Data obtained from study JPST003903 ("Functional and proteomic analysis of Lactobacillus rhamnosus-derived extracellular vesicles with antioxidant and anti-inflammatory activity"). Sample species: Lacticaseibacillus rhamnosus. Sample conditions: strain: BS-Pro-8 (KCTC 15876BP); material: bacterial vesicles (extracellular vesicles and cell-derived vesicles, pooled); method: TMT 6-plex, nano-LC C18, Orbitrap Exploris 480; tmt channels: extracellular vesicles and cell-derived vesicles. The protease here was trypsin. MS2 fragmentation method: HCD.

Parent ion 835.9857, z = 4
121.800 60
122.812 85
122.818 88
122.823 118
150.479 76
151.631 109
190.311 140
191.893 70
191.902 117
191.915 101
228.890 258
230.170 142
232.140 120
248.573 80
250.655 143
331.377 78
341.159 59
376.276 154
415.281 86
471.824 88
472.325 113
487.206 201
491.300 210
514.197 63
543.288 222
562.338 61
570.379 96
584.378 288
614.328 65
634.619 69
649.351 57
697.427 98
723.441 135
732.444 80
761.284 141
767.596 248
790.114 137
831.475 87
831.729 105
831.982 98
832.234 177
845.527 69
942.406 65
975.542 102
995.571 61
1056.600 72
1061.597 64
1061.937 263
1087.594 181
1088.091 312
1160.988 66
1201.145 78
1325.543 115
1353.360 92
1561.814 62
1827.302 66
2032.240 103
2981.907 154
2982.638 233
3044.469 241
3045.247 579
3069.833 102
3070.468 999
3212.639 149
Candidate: [TMT6plex]-ELK[TMT6plex]LPQPEGGTATDK[TMT6plex]DGALAVADK[TMT6plex], 0.99
Matched intensity: 25%
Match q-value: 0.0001
Protein: Carbamoyl phosphate synthase large chain (carB, A0A5P5ZBW6)
Location: 676-699
Neutral mass: 3339.914 Da
Order not fixed by the main ion series: E1-K3, P5-Q6, P7-E8, G9-A12, T13-D14, K15-D16, G17-A18, A20-V21
Marked peaks: intact tag (230.170); y1 (376.276); b3²⁺ (415.281); b4²⁺ (471.824); y2 (491.300); y3 (562.338); b6²⁺ (584.378); b8²⁺ (697.427); y10²⁺ (723.441); y5 (732.444); b16³⁺ (790.114); y12²⁺ (831.475); precursor-NH3⁴⁺ (831.729); b12-NH3²⁺ (831.982); y6 (845.527); y18²⁺ (1087.594); y18²⁺+i (1088.091)